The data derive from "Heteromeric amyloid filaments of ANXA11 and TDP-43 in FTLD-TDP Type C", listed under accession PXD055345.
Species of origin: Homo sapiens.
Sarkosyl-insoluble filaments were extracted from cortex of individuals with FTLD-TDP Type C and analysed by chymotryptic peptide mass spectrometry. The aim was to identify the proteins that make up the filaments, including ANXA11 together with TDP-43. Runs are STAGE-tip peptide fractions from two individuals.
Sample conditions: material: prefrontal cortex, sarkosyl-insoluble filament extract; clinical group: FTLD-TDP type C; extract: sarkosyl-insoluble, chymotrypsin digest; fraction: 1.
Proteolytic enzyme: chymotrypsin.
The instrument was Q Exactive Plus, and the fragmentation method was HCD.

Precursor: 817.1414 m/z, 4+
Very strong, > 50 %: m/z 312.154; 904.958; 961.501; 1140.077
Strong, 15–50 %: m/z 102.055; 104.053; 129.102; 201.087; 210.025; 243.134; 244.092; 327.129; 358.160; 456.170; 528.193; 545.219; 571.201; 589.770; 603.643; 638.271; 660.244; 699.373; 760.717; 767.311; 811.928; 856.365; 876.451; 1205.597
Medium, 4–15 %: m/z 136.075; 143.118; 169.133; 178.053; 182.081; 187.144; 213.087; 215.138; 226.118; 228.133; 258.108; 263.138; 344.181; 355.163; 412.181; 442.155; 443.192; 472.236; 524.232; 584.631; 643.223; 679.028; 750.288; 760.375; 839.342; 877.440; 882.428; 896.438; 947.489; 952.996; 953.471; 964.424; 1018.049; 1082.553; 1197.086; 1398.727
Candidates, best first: {"VKKDQLGKNEEGAPQEGILEDMPVDPDNEA": "probable, 90%"}
Modifications: none; Molecular formula: C137H221N37O53S; Monoisotopic mass: 3264.5456 Da; Explained intensity: 77%; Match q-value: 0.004; Precursor neutral mass: 3264.536 Da; Cleavage: one end was not made by the enzyme; Residues the ladder does not order: V1-A13, P14-Q15, P23-V24, P26-A30
Annotated peaks: 102.055 (immonium E); 104.053 (immonium M); 201.087 (y2-H2O); 213.087 (internal DP); 215.138 (internal LE-CO); 226.118 (internal PQ); 243.134 (internal LE); 244.092 (internal DQ); 258.108 (internal QE); 312.154 (internal PVD); 327.129 (internal PDN); 355.163 (internal PQE); 358.160 (internal LED); 412.181 (internal PQEG); 442.155 (internal DPDN); 443.192 (internal DMPV); 456.170 (internal PDNE); 524.232 (internal PVDPD); 528.193 (y5-NH3); 545.219 (y5); 584.631 (b16+++); 603.643 (b17+++); 643.223 (y6-NH3); 660.244 (y6); 679.028 (b19+++); 699.373 (b13++); 760.375 (b21+++); 811.928 (b15++); 839.342 (y8-NH3); 856.365 (y8); 876.451 (b16++); 896.438 (b17-NH3++); 904.958 (b17++); 952.996 (b18-NH3++); 961.501 (b18++); 1018.049 (b19++); 1082.553 (b20++); 1140.077 (b21++); 1197.086 (b22-NH3++); 1205.597 (b22++)